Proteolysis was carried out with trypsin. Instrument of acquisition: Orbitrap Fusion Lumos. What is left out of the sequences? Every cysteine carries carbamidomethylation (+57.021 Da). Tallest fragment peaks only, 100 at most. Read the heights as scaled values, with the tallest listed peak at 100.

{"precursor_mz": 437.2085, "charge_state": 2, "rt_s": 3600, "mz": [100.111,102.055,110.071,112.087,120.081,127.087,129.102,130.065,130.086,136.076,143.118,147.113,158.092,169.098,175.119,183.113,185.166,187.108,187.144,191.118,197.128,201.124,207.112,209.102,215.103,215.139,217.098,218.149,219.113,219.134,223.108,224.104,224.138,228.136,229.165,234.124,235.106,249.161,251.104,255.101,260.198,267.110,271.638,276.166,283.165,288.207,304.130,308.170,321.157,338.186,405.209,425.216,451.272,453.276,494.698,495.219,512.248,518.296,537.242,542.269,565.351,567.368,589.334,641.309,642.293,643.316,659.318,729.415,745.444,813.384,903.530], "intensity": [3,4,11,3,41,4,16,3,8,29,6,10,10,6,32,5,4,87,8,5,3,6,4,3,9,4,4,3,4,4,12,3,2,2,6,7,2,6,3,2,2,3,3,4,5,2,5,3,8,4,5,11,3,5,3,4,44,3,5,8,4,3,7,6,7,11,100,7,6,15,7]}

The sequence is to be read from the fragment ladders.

Taking the precursor at m/z 437.2085 with its charge of 2+, we get a neutral mass of 872.402 Da.

Reading from the C-terminal end, the y series starts at water plus a proton (19.018):
y1 175.119: +156.101 = R
y2 338.186: +163.067 = Y
y3 425.216: +87.030 = S
y4 512.248: +87.032 = S
y5 659.318: +147.070 = F
Last y ion to whole peptide (MH+): 214.09 = a gap (could be D + V, in either order)

Partial sequence: [214.09]FSSYR.

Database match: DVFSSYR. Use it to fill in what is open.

- DV: calculated 214.095, observed 214.09
Peptide mass: 872.403 Da (calculated).

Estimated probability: 98%
Identified fragments: Imm-R-NH3 112.087 | Imm-F 120.081 | Imm-Y 136.076 | y1-NH3 158.092 | y1 175.119 | a2 187.108 | FS-CO internal 207.112 | b2 215.103 | FS-H2O internal 217.098 | SY-CO internal 223.108 | FS internal 235.106 | SY internal 251.104 | y2-NH3 321.157 | y2 338.186 | y3 425.216 | y4-NH3 495.219 | y4 512.248 | y5-H2O 641.309 | y5-NH3 642.293 | y5 659.318